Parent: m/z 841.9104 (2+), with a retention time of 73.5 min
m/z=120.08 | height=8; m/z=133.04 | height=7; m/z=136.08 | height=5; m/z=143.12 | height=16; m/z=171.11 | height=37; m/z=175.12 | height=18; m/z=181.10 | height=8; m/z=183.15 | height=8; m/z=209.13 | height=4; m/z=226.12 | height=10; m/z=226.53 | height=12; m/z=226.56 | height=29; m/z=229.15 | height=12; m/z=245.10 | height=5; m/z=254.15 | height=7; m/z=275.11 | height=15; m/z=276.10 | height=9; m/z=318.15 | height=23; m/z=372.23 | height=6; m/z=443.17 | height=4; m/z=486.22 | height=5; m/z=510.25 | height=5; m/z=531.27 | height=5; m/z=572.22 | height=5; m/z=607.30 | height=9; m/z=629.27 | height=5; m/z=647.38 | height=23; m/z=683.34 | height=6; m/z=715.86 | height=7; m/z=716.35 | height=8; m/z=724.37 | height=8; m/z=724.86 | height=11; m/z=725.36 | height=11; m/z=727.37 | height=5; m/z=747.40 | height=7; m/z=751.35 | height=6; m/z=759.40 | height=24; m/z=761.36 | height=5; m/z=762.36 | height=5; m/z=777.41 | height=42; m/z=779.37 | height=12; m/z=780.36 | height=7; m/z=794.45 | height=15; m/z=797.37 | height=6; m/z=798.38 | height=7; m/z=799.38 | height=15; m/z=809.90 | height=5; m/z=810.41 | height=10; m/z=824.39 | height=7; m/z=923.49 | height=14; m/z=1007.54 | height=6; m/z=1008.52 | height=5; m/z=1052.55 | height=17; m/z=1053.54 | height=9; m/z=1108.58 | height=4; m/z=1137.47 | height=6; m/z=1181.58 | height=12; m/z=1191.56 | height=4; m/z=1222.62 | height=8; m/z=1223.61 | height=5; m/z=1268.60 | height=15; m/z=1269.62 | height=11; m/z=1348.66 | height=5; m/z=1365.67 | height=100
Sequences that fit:
- AVM[+15.9949]PSEEEFPYVIR (0.99)
Molecular formula: C76H115N17O24S | Theoretical neutral mass: 1681.8022 Da | Matched intensity: 45% | Bonds covered: 9 of 13 | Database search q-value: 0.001 | Protein: Polyribonucleotide nucleotidyltransferase (pnp, A0ABX5QTR9) | Position in protein: 418-431 | Organism: Fervidobacterium changbaicum | Order not fixed by the main ion series: A1-V2, P10-I13
Fragment assignments: y1 +R (175.12) | y5 (647.38) | y6 +F (794.45) | y7 +E (923.49) | y8 +E (1052.55) | y9 +E (1181.58) | y10 +S (1268.60) | y11 +P (1365.67) | y11^2+ (683.34) | b2 +AV (171.11) | b3 +M[+15.9949] (318.15) | y13-H2O^2+ (797.37) | b3-CH4SO (254.15) | a2 (143.12) | prec-CH4SO^2+ (809.90) | int. M[+15.9949]P (245.10) | int. PSEEE (572.22) | imm F (120.08) | imm Y (136.08)

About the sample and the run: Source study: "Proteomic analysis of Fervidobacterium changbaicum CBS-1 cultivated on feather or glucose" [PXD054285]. Taxon: Fervidobacterium changbaicum. The proteins had been digested by trypsin. The instrument in this experiment was Orbitrap Exploris 480.